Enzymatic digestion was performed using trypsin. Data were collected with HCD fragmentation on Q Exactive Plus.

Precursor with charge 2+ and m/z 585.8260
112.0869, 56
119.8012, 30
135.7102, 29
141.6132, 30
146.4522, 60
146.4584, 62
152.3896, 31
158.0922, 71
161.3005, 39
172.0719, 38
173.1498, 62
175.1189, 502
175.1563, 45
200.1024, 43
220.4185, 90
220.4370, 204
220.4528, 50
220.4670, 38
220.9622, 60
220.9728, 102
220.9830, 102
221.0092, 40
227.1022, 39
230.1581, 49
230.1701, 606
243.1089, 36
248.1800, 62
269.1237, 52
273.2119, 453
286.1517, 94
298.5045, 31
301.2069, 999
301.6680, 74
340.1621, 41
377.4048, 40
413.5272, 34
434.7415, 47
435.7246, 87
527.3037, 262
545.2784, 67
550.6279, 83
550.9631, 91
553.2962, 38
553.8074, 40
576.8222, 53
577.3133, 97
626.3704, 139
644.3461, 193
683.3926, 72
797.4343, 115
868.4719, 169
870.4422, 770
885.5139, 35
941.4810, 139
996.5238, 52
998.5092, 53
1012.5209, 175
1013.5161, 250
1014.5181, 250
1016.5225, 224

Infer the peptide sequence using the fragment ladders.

The precursor appears at m/z 585.8260 with charge 2+; its neutral mass is 1169.637 Da.

y ions read from the C-terminal end; the starting point is water plus a proton (19.018):
y1 175.1189: +156.1011 = R
y(n) 545.2784: +370.1595 = a gap that this step does not resolve
y(n) 644.3461: +99.0677 = V
y(n) 870.4422: +226.0961 = a gap (could be E + P, in either order)
Whole peptide (MH+) minus the last y ion: 300.20 = A with the terminal +229.16

The b series goes from the N-terminus, and its starting value is a proton (1.007):
b1 301.2069: +300.1996 = A with the terminal +229.16
b3 527.3037: +226.0968 = a gap (could be E + P, in either order)
b4 626.3704: +99.0667 = V
b5 683.3926: +57.0222 = G
b6 797.4343: +114.0417 = N
b7 868.4719: +71.0376 = A
b8 996.5238: +128.0519 = Q
Beyond the last b ion, up to the whole peptide (MH+, less water): 156.11 = R

Sequence with mass gaps: [TMT6plex]-A[226.0968]VGNAQR.

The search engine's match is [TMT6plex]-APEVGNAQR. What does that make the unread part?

- PE: calculated 226.095, observed 226.0968
Its calculated mass is 1169.636 Da, and the precursor gives 1169.637.

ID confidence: 99%
Identified fragments:
112.0869,immonium R-NH3
158.0922,y1-NH3
172.0719,GN internal
175.1189,y1
200.1024,AQ internal
227.1022,PE internal
230.1701,intact tag
243.1089,GNA internal
273.2119,a1
286.1517,y2-NH3
301.2069,b1
435.7246,y8^2
527.3037,b3
545.2784,y5
576.8222,precursor-H2O^2
577.3133,precursor-NH3^2
626.3704,b4
644.3461,y6
683.3926,b5
797.4343,b6
868.4719,b7
870.4422,y8
996.5238,b8